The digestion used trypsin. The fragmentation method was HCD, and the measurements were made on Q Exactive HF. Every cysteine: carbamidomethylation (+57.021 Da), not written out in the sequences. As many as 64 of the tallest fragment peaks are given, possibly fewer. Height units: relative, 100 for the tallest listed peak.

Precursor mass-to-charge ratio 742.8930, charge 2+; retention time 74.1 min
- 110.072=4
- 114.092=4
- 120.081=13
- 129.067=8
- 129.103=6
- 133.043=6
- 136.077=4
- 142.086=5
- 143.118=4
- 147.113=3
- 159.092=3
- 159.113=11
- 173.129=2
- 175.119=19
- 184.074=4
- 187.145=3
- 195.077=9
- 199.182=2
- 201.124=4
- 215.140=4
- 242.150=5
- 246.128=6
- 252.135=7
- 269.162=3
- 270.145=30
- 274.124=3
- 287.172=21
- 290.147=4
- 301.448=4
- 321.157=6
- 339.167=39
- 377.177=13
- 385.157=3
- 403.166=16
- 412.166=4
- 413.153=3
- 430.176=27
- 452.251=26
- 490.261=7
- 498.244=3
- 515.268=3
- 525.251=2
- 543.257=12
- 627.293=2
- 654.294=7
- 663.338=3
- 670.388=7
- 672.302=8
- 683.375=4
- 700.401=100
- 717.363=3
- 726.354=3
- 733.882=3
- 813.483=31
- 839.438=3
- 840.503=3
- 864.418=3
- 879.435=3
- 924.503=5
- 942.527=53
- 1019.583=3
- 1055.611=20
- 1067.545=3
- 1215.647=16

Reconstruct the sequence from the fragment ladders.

Neutral mass 1483.771 Da (precursor m/z 742.8930, 2+).

Start at 19.018 (water plus a proton) and follow the y series from the C-terminus:
y1 175.119: +156.101 = R
y2 290.147: +115.028 = D
y3 377.177: +87.030 = S
y4 490.261: +113.084 = L/I
y6 700.401: +210.140 = a mass that would fit L/I + P
y7 813.483: +113.082 = L/I
y8 942.527: +129.044 = E
y9 1055.611: +113.084 = L/I
y10 1215.647: +160.036 = C(+57.02)
From the last y ion up to MH+: 269.13 = a stretch of undetermined residues

b fragments, read from the N-terminus, starting with one proton (1.007):
b1 142.086: +141.079 = L/I with the terminal +27.99
b2 270.145: +128.059 = Q
b3 430.176: +160.031 = C(+57.02)
b4 543.257: +113.081 = L/I
b5 672.302: +129.045 = E

The steps fix [+27.9949]-LQCLEL[210.140 Da]LSDR, where a mass stands for residues that they leave open. Leu and Ile weigh the same, so both are written L.

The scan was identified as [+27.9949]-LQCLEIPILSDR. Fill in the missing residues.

PI weighs 210.137, for the gap of 210.140.
The peptide's calculated mass is 1483.770 Da.

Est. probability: 85%
Ions assigned: y6 (700.401), y8 (942.527), y7 (813.483), b2 (270.145), b3 (430.176), y9 (1055.611), y1 (175.119), y10 (1215.647), CLE internal (403.166), y3 (377.177), b4 (543.257), b5 (672.302), b5-H2O (654.294), y4 (490.261), b2-H2O (252.135), imm C(cam) (133.043), CL-CO internal (246.128), a2 (242.150), b1 (142.086), y6-NH3 (683.375), b3-H2O (412.166), a1 (114.092), LS internal (201.124), y2 (290.147), b3-NH3 (413.153), CLE-H2O internal (385.157), parent-H2O++ (733.882), CL internal (274.124), a4 (515.268), b4-H2O (525.251), LS-CO internal (173.129)